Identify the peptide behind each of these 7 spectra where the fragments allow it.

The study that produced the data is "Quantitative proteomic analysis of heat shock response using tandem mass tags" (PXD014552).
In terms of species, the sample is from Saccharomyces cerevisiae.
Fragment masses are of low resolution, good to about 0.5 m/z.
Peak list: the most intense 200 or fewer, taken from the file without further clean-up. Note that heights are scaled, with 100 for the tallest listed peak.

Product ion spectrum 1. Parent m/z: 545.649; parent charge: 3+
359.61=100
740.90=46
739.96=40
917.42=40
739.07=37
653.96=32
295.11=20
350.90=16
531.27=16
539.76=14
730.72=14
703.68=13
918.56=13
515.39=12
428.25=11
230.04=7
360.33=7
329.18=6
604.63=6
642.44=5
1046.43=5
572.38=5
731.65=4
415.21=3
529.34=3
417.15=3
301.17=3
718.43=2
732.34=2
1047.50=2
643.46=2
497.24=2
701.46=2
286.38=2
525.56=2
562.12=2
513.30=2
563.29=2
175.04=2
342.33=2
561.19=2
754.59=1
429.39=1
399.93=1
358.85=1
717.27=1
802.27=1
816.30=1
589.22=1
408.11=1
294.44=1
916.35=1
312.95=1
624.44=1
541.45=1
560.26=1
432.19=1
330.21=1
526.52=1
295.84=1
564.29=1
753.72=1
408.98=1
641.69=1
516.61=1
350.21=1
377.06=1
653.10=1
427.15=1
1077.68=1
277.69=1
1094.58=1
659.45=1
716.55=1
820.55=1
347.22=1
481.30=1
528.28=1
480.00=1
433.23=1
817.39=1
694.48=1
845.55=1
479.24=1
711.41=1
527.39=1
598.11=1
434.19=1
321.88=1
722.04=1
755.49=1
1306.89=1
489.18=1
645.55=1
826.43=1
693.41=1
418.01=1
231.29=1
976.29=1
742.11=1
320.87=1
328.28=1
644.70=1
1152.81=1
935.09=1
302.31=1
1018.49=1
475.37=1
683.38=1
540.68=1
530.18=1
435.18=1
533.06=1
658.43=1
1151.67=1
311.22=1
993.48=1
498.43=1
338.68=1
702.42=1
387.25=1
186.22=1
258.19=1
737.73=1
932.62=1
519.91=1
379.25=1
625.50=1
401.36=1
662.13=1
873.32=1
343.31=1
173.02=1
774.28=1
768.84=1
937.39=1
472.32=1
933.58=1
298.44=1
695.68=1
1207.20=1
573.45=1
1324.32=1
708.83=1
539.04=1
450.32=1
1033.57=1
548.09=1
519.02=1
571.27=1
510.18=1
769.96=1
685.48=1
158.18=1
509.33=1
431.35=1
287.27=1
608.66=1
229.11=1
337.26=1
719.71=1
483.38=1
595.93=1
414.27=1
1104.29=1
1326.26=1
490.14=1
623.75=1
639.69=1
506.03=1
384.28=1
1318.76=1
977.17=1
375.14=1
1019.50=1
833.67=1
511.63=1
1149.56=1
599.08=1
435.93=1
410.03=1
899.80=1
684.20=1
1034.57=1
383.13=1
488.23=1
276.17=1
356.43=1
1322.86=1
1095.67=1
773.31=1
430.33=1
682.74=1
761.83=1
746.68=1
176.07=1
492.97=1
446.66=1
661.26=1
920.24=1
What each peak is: 295.11 = y3++ +GK[TMT6plex]R, 718.43 = y4+ +E, 417.15 = y5++ +D, 497.24 = y6++ +C[Carbamidomethyl], 653.96 = y9++ +VIT, 329.18 = b1+ +[TMT6plex]-V, 428.25 = b2+ +V, 642.44 = b4+ +IT, 917.42 = b6+ +C[Carbamidomethyl]D, 1046.43 = b7+ +E, 730.72 = b9++ +GK[TMT6plex], 572.38 = y3-NH3+, 701.46 = y4-NH3+, 350.90 = y4-H2O++, 301.17 = a1+, 359.61 = y4++ or y7-H2O+++, 515.39 = y2-NH3+ or b7-NH3++, 539.76 = p-H2O+++, 429.39 = b2+ isotope, 573.45 = y3-NH3+ isotope, 643.46 = b4+ isotope, 702.42 = y4-NH3+ isotope, 918.56 = b6+ isotope, 1047.50 = b7+ isotope
Ranking: {"[TMT6plex]-VVITC[Carbamidomethyl]DEGK[TMT6plex]R": "99%"}
Molecular formula: C64[13C]8H125N17[15N]2O21S
Calculated mass: 1633.9227 Da
Matched intensity: 52%

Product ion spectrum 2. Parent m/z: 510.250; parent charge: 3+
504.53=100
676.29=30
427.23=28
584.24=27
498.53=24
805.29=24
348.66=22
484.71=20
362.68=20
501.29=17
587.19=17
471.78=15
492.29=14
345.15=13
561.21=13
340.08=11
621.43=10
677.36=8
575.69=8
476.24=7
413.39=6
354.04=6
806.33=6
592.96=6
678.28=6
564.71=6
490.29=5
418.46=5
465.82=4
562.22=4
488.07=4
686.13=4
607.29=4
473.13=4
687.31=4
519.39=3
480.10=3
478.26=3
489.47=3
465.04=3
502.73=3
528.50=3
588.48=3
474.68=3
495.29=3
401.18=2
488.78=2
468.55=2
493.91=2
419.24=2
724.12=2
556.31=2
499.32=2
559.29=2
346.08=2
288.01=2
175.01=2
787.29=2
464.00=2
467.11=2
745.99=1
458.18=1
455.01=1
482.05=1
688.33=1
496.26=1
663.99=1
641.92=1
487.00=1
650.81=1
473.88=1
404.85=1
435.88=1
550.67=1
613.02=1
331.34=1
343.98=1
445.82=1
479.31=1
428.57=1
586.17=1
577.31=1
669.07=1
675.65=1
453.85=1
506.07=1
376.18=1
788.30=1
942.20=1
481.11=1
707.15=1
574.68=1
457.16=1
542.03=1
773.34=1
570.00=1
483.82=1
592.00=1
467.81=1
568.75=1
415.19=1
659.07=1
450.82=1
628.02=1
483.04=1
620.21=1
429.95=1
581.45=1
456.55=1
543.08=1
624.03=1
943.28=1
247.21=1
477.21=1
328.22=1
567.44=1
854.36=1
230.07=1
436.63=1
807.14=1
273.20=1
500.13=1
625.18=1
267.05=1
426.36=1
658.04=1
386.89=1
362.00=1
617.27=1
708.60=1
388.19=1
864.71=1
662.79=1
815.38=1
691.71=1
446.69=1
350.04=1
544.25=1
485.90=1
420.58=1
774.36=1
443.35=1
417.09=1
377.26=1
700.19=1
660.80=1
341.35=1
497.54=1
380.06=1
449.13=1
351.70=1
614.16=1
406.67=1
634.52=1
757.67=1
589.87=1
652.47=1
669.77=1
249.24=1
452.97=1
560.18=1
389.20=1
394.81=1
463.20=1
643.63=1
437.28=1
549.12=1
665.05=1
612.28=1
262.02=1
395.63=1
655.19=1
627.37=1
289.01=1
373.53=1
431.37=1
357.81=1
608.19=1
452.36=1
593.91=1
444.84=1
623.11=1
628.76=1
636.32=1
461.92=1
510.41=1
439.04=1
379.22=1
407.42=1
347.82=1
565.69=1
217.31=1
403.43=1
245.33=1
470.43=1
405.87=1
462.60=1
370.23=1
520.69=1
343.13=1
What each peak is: 401.18 = y3+ +LLR, 561.21 = y4+ +C[Carbamidomethyl], 676.29 = y5+ +D, 805.29 = y6+ +E, 471.78 = y7++ +H, 345.15 = b1+ +[TMT6plex]-D, 473.13 = b2+ +Q, 587.19 = b3+ +N, 362.68 = b4++ +H, 427.23 = b5++ +E, 484.71 = b6++ +D, 564.71 = b7++ +C[Carbamidomethyl], 621.43 = b8++ +L, 584.24 = y9-NH3++ or y9-H2O++, 504.53 = p-H2O+++, 562.22 = y4+ isotope, 677.36 = y5+ isotope, 806.33 = y6+ isotope
Ranking: {"[TMT6plex]-DQNHEDC[Carbamidomethyl]LLR": "99%"}
Molecular formula: C59[13C]4H102N19[15N]O22S
Calculated mass: 1527.7303 Da
Matched intensity: 53%

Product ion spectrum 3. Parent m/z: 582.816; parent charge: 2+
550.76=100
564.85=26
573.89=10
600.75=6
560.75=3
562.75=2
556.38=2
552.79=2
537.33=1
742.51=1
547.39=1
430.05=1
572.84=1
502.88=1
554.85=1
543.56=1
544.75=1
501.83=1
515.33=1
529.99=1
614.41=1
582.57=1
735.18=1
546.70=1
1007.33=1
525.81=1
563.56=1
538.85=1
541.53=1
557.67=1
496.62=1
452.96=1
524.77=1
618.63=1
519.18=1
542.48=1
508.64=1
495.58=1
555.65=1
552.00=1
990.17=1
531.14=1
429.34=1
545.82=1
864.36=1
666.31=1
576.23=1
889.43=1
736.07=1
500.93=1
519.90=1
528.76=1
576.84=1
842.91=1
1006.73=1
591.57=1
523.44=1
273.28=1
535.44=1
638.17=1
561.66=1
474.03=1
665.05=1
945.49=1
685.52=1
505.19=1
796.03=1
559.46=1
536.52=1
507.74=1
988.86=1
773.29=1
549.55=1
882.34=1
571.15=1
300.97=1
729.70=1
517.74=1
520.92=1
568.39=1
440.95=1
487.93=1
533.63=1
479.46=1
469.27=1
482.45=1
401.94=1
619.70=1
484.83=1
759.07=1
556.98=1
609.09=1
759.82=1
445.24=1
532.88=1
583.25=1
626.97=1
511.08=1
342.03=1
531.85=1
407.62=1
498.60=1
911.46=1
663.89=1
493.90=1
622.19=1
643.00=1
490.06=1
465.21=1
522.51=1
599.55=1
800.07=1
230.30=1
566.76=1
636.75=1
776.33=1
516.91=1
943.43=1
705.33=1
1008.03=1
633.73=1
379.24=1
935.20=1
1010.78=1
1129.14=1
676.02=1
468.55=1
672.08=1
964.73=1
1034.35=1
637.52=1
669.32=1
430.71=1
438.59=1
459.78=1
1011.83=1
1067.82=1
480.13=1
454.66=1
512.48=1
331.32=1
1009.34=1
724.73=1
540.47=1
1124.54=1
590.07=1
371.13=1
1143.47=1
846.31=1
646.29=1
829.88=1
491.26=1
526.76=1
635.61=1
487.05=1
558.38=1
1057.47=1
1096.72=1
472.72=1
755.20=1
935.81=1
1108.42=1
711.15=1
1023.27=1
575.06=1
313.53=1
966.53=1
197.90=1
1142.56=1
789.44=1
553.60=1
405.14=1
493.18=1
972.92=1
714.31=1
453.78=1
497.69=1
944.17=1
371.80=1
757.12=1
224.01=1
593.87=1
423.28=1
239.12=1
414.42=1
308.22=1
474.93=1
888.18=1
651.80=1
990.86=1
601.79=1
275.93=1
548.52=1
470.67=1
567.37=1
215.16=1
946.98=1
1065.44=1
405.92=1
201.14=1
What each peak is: none made
Ranking: no peptide assigned

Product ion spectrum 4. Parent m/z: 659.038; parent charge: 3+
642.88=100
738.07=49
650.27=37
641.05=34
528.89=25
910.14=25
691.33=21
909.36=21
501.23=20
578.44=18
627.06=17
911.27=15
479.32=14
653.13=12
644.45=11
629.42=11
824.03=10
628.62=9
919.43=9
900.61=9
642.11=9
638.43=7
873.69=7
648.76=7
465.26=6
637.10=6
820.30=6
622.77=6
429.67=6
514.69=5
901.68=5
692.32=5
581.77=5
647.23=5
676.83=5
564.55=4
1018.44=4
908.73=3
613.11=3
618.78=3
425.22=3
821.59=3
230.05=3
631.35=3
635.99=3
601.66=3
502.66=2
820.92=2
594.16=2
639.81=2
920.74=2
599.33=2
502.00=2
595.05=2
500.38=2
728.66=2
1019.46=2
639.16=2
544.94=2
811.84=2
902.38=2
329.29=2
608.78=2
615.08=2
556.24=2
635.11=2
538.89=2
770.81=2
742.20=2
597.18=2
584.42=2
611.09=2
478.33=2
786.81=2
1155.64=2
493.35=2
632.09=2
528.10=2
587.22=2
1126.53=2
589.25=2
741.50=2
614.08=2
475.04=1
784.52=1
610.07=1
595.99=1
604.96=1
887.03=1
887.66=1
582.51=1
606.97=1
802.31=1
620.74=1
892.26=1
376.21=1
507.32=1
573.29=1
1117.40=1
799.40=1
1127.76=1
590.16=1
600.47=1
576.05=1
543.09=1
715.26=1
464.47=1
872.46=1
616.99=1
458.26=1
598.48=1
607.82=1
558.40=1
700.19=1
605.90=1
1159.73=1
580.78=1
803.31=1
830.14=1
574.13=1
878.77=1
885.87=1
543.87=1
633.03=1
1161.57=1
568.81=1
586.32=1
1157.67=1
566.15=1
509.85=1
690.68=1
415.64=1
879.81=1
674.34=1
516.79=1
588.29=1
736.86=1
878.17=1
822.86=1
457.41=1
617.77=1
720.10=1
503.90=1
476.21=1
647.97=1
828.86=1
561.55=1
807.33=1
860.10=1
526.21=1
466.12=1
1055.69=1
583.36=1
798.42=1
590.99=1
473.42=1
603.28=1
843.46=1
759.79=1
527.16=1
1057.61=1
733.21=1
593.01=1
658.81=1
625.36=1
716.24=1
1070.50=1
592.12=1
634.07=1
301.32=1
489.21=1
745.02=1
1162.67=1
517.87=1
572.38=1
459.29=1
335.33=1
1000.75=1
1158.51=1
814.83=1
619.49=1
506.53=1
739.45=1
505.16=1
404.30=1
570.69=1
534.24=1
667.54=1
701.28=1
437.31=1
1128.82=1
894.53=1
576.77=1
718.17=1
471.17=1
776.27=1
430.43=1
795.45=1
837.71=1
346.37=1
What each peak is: 594.16 = y5+, 691.33 = y6+ +P, 820.30 = y7+ +E, 919.43 = y8+ +V, 1018.44 = y9+ +V, 738.07 = y11++ +K[TMT6plex]V, 824.03 = y13++ +GD, 501.23 = b3+ +[TMT6plex]-VGD, 479.32 = b5++ +K[TMT6plex]V, 528.89 = b6++ +V, 578.44 = b7++ +V, 642.88 = b8++ +E, 820.92 = b12++, 653.13 = p-H2O+++, 692.32 = y6+ isotope, 1019.46 = y9+ isotope
Ranking: {"[TMT6plex]-VGDK[TMT6plex]VVVEPTGTC[Carbamidomethyl]R": "99%"}
Molecular formula: C79[13C]8H149N21[15N]2O26S
Calculated mass: 1974.0974 Da
Matched intensity: 39%

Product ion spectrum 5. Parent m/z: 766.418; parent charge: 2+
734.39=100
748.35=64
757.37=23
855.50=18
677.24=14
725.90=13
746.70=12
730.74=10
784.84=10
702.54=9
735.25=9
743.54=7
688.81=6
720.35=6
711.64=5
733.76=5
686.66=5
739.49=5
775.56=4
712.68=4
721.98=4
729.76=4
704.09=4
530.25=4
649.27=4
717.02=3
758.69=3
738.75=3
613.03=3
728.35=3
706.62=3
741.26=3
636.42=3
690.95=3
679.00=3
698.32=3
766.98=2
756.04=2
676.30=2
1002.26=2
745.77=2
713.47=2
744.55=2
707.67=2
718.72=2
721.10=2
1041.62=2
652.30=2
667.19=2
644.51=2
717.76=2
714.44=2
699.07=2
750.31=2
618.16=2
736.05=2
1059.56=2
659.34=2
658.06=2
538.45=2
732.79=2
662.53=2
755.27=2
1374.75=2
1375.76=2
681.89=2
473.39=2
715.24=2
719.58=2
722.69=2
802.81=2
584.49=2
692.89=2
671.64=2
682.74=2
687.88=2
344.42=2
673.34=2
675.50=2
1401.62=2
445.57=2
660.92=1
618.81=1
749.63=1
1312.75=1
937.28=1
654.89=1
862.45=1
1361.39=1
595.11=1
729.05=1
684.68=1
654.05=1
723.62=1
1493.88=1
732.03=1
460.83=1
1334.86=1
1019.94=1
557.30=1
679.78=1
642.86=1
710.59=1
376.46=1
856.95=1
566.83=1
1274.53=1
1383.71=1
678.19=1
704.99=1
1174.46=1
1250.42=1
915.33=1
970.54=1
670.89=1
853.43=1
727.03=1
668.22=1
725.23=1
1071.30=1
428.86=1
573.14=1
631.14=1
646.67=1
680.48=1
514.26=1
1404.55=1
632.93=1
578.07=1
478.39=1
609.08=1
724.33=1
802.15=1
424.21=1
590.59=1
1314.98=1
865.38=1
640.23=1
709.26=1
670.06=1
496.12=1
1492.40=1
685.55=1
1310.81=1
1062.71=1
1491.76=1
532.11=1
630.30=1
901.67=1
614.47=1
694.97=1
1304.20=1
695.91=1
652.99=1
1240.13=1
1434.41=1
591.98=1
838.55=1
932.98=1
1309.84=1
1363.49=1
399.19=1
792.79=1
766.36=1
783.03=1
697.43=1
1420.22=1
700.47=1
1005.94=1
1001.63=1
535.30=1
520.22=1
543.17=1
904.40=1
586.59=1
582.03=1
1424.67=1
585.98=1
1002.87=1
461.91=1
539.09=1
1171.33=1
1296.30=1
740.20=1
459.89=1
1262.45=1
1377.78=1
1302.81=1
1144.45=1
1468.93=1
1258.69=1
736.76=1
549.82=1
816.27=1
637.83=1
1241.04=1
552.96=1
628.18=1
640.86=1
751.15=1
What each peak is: none made
Ranking: unidentified

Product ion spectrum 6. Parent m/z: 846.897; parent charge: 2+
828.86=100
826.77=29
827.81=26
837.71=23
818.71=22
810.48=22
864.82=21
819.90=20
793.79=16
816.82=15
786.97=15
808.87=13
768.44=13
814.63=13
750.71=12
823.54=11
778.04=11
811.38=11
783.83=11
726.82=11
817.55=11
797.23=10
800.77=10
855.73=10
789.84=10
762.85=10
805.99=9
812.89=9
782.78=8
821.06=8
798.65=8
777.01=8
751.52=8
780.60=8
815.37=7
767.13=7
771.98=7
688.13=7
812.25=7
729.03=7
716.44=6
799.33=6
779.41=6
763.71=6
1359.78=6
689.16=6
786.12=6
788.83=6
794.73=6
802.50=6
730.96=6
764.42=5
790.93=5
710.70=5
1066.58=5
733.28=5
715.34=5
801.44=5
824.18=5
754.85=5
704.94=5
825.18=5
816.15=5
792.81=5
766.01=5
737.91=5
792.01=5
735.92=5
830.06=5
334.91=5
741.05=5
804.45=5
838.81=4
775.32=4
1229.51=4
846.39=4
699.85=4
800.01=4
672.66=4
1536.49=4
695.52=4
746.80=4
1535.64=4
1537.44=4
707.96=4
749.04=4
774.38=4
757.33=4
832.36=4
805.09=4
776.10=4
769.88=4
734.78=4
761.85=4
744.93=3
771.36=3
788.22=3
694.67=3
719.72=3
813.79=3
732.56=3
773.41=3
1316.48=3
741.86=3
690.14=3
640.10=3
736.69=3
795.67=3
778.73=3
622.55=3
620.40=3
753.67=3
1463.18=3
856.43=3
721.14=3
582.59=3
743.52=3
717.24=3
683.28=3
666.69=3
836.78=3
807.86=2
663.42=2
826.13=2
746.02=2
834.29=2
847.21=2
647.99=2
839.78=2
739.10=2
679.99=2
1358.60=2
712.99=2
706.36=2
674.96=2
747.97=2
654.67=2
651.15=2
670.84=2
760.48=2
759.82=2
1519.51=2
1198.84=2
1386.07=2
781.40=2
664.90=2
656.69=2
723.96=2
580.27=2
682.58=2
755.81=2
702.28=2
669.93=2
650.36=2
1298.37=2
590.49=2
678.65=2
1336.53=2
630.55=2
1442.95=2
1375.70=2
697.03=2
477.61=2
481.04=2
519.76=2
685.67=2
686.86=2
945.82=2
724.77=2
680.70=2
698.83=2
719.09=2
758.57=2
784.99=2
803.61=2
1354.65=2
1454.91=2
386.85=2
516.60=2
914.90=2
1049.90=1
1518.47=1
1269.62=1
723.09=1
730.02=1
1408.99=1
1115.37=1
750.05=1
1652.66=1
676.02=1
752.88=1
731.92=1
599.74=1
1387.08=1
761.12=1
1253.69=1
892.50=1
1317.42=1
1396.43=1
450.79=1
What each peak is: none made
Ranking: none found

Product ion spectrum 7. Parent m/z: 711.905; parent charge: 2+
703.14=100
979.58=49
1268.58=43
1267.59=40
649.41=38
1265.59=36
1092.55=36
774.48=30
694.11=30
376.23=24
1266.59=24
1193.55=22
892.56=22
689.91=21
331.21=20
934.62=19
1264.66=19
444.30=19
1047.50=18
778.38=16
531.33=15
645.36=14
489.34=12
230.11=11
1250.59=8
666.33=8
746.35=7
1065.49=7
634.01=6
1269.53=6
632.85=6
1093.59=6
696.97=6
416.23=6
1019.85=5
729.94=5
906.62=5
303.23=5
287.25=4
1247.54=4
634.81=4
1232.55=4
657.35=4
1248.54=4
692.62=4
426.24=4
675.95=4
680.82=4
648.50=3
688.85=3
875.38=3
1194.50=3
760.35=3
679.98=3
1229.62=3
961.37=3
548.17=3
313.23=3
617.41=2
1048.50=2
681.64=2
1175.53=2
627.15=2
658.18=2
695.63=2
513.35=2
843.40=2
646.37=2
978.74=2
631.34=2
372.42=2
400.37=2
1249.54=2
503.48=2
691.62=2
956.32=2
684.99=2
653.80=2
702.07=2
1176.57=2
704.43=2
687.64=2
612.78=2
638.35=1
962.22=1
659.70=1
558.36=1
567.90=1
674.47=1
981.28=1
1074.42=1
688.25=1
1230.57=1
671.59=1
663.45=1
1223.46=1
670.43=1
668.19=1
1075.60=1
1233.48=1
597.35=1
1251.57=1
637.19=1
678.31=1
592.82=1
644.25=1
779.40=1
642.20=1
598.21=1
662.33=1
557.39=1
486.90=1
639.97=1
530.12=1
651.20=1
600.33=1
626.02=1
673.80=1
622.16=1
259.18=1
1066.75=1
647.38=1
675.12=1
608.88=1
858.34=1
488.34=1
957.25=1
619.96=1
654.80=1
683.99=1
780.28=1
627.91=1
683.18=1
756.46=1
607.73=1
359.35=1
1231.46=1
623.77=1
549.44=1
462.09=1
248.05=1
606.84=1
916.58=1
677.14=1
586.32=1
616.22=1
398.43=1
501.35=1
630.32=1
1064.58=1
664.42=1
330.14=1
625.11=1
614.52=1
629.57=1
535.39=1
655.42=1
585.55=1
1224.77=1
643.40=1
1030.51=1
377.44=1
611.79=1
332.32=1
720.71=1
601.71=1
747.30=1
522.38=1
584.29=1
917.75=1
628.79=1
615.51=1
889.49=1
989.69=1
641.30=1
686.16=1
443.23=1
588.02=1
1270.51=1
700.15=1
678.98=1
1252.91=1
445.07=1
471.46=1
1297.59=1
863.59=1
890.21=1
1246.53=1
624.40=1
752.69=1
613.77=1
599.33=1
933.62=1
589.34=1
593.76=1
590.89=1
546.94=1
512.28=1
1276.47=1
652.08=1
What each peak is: 376.23 = y1+ +K[TMT6plex], 489.34 = y2+ +L, 649.41 = y3+ +C[Carbamidomethyl], 778.38 = y4+ +E, 892.56 = y5+ +N, 979.58 = y6+ +S, 1092.55 = y7+ +L, 331.21 = b1+ +[TMT6plex]-T, 444.30 = b2+ +L, 531.33 = b3+ +S, 645.36 = b4+ +N, 774.48 = b5+ +E, 934.62 = b6+ +C[Carbamidomethyl], 1047.50 = b7+ +L, 760.35 = y4-H2O+, 875.38 = y5-NH3+, 426.24 = b2-H2O+, 513.35 = b3-H2O+, 303.23 = a1+, 416.23 = a2+, 617.41 = a4+, 703.14 = p-H2O++, 646.37 = b4+ isotope, 779.40 = y4+ isotope, 1048.50 = b7+ isotope, 1093.59 = y7+ isotope
Ranking: {"[TMT6plex]-TLSNEC[Carbamidomethyl]LK[TMT6plex]": "99%"}
Molecular formula: C55[13C]8H109N13[15N]2O19S
Calculated mass: 1421.7954 Da
Matched intensity: 48%